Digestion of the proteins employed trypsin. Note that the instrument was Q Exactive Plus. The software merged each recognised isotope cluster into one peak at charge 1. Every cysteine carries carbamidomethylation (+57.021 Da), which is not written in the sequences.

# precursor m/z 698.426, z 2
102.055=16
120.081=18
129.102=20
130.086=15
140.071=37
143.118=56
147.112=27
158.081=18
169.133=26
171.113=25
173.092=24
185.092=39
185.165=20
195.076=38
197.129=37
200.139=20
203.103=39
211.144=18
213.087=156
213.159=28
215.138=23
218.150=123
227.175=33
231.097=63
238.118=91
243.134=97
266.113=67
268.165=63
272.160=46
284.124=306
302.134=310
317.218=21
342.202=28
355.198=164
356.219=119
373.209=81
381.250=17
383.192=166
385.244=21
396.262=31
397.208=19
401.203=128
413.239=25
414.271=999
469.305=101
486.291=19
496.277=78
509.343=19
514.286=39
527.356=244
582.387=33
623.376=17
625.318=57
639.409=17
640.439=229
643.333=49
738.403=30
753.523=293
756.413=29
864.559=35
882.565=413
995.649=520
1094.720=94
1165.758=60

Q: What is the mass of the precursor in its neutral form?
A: M = (m/z − 1.00728) × 2 = 1394.837 Da.

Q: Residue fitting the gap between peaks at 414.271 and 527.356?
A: Difference 113.085, in line with leucine or isoleucine (L/I) (residue mass 113.084).

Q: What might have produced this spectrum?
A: ETAVLEILLPVAK [high]

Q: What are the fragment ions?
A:
- y4, 414.271
- y9, 995.649
- y8, 882.565
- b3, 302.134
- b3-H2O, 284.124
- y7, 753.523
- y5, 527.356
- y6, 640.439
- b4-H2O, 383.192
- b2-H2O, 213.087
- b4, 401.203
- y2, 218.150
- internal-LEI, 356.219
- internal-LEIL, 469.305
- internal-LE, 243.134
- y10, 1094.720
- a4, 373.209
- b5-H2O, 496.277
- internal-PVA, 268.165
- b2, 231.097
- y11, 1165.758
- b6-H2O, 625.318
- internal-AV-CO, 143.118
- b6, 643.333
- internal-TAV, 272.160
- a2, 203.103
- b5, 514.286
- internal-PV, 197.129
- y8-H2O, 864.559
- internal-IL, 227.175
- y4-H2O, 396.262
- b7-H2O, 738.403
- b7, 756.413
- internal-VLE, 342.202
- internal-VL, 213.159
- y1, 147.112
- internal-PV-CO, 169.133
- internal-AVLE, 413.239
- internal-AV, 171.113
- internal-TA, 173.092
- internal-LE-CO, 215.138
- y3, 317.218
- internal-TAVL, 385.244
- internal-VL-CO, 185.165
- y1-H2O, 129.102
- y2-H2O, 200.139
- a5, 486.291
- internal-LP, 211.144
- internal-LPVA, 381.250
- a1, 102.055
- y1-NH3, 130.086